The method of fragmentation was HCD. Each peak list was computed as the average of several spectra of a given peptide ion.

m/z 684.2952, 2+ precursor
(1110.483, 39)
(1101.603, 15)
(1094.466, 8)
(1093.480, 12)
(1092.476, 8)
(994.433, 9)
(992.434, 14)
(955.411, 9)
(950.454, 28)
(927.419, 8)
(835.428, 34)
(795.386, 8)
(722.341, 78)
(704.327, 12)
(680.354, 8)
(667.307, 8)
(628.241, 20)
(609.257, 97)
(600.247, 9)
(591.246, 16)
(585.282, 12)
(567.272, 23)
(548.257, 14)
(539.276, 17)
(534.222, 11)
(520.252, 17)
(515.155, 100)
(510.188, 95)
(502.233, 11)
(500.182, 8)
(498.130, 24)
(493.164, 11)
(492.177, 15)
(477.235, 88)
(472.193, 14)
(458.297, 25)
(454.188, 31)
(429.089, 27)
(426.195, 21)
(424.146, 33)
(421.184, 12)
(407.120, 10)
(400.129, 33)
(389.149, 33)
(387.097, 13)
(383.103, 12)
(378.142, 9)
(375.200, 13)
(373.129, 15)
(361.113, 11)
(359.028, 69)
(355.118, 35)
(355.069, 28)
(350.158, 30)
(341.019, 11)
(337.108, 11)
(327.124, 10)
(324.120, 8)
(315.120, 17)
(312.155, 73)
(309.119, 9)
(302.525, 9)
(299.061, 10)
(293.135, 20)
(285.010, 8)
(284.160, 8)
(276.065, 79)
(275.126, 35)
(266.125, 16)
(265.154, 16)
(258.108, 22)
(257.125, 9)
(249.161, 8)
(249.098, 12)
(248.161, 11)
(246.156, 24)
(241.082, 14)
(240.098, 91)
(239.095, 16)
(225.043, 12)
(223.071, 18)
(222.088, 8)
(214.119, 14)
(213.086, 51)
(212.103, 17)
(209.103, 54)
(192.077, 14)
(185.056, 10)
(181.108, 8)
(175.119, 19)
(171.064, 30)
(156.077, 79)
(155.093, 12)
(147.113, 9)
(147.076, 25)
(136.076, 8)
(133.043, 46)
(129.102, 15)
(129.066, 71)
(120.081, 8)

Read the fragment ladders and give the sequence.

Neutral mass 1366.576 Da (precursor m/z 684.2952, 2+).

Reading from the C-terminal end, the y series starts at water plus a proton (19.018):
y1 156.077: +137.059 = H
y2 293.135: +137.058 = H
y3 350.158: +57.023 = G
y ion 510.188: +160.030 = possibly C + G (order not shown)
y ion 609.257: +99.069 = V
y ion 722.341: +113.084 = L/I
y ion 835.428: +113.087 = L/I
y ion 950.454: +115.026 = D
y ion 1110.483: +160.029 = possibly C + G (order not shown)
Whole peptide (MH+) minus the last y ion: 257.10 = possibly A + W, or E + Q (order not shown)

Putting the steps together: <257.10><160.029>DLLV<160.030>GHH. This is not a full sequence. L is written for L/I.

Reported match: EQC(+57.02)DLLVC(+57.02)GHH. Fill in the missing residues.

Gap 257.10 -> EQ (257.101)
Gap 160.029 -> C(+57.02) (160.031)
Gap 160.030 -> C(+57.02) (160.031)
Calculated mass 1366.576 Da; observed 1366.576 Da.

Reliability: 99%
What each peak is: 156.077 = y1 | 293.135 = y2 | 350.158 = y3 | 510.188 = y4 | 609.257 = y5 | 722.341 = y6 | 835.428 = y7 | 950.454 = y8 | 1110.483 = y9 | 258.108 = b2 | 275.126 = y2-H2O | 492.177 = y4-H2O | 1092.476 = y9-H2O | 240.098 = b2-H2O | 241.082 = b2-NH3 | 400.129 = b3-H2O | 515.155 = b4-H2O | 628.241 = b5-H2O | 355.118 = int C(+57.02)GH | 389.149 = int C(+57.02)DL | 454.188 = int VC(+57.02)GH | 502.233 = int C(+57.02)DLL | 133.043 = immonium C(cam)